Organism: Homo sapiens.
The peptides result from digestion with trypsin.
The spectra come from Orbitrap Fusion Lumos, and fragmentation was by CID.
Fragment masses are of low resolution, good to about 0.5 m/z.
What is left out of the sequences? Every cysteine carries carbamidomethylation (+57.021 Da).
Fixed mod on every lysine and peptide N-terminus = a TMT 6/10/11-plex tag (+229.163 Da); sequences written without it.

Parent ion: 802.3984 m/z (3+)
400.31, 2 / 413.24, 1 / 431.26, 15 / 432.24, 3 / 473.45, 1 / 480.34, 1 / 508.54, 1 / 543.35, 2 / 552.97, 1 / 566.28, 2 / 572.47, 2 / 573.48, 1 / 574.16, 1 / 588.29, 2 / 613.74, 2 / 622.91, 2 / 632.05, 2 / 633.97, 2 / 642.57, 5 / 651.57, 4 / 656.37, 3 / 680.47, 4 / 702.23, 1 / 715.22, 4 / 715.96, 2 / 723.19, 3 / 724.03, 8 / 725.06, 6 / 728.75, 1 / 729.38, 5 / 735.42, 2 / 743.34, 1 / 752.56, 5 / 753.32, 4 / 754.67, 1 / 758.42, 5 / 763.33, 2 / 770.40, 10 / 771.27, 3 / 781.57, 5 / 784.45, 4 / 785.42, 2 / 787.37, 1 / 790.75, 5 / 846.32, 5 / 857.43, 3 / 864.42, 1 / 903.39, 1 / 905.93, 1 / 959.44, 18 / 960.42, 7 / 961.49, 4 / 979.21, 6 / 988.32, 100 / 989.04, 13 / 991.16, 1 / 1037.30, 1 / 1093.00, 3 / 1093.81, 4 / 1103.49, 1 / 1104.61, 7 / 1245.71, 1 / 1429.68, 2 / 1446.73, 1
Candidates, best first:
1. ENGSDNLPSSAGSGDKPLSD (99%)
Modifications: only the fixed ones | Molecular formula: C93[13C]8H163N25[15N]2O40 | Theoretical neutral mass: 2404.1760 Da | Error: -1.1 ppm | Share of listed intensity explained: 56% | Bond coverage: 6 of 19 | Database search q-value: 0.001 | Protein's organism: Homo sapiens | Observed mass: 2404.173 Da | Cleavage: one end was not made by the enzyme | Residues the ladder does not order: E1-N6, P8-S10, G12-K16, P17-L18, S19-D20
Peak annotations:
400.31, 2 none / 413.24, 1 none / 431.26, 15 y4 / 432.24, 3 y4 iso1 / 473.45, 1 none / 480.34, 1 none / 508.54, 1 none / 543.35, 2 none / 552.97, 1 none / 566.28, 2 none / 572.47, 2 none / 573.48, 1 none / 574.16, 1 none / 588.29, 2 y10++ / 613.74, 2 none / 622.91, 2 y11-H2O++ / 632.05, 2 none / 633.97, 2 none / 642.57, 5 none / 651.57, 4 b11++ / 656.37, 3 none / 680.47, 4 none / 702.23, 1 none / 715.22, 4 none / 715.96, 2 none / 723.19, 3 none / 724.03, 8 y13++ / 725.06, 6 none / 728.75, 1 none / 729.38, 5 none / 735.42, 2 none / 743.34, 1 none / 752.56, 5 none / 753.32, 4 none / 754.67, 1 none / 758.42, 5 none / 763.33, 2 none / 770.40, 10 y5-H2O / 771.27, 3 y5-H2O iso1 / 781.57, 5 none / 784.45, 4 none / 785.42, 2 none / 787.37, 1 none / 790.75, 5 none / 846.32, 5 b6 / 857.43, 3 none / 864.42, 1 none / 903.39, 1 none / 905.93, 1 none / 959.44, 18 b7 / 960.42, 7 none / 961.49, 4 none / 979.21, 6 none / 988.32, 100 b16++ / 989.04, 13 none / 991.16, 1 none / 1037.30, 1 none / 1093.00, 3 b18++ / 1093.81, 4 none / 1103.49, 1 none / 1104.61, 7 y9 / 1245.71, 1 none / 1429.68, 2 y13-NH3 / 1446.73, 1 none